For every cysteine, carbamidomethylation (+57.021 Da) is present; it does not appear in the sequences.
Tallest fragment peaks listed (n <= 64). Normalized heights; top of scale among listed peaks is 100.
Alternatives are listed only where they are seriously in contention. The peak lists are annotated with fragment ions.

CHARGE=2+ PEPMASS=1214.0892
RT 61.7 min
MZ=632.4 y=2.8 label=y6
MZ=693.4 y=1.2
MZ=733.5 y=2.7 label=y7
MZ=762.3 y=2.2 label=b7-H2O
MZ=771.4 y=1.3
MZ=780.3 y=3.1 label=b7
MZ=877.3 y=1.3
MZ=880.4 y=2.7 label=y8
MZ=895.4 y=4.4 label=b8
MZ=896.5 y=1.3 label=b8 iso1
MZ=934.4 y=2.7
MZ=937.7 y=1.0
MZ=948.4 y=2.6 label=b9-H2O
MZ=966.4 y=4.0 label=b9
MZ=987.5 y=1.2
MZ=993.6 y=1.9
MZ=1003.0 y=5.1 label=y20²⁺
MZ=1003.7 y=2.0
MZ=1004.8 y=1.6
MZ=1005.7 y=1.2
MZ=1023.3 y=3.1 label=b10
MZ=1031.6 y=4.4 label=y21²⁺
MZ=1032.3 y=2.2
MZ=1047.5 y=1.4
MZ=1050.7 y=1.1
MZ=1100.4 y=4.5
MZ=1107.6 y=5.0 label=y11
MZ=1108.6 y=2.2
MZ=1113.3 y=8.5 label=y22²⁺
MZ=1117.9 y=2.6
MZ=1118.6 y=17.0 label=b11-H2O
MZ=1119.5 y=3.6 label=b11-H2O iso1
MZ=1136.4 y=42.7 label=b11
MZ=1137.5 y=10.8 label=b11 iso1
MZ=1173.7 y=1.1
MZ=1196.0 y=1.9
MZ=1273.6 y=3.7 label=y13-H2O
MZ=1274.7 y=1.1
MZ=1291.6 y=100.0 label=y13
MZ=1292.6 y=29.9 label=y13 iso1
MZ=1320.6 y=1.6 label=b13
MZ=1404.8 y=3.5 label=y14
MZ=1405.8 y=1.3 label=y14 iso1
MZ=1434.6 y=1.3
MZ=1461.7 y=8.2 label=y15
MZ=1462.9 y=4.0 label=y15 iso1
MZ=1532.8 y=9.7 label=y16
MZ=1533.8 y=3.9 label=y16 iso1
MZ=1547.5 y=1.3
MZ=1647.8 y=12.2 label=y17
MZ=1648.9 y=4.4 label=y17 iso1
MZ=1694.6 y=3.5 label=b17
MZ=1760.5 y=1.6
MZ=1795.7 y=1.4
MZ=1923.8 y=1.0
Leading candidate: SDYGPFLDAGIPSGGLFTGADEIK (prob. 99%)
Mods: none
Chemical formula: C110H163N25O37
Bonds covered: 12 of 23

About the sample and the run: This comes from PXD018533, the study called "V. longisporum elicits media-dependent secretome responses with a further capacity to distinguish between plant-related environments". The sample analysed here came from Verticillium longisporum. Sample details: strain: Vl43; material: culture supernatant (exoproteome); medium: simulated xylem medium; time: 4 days in test medium after 4 days pre-culture. Cleaved with trypsin. Fragmentation by CID; spectra measured on LTQ Orbitrap Velos. Fragments were measured at unit resolution, so match them within 0.5 m/z.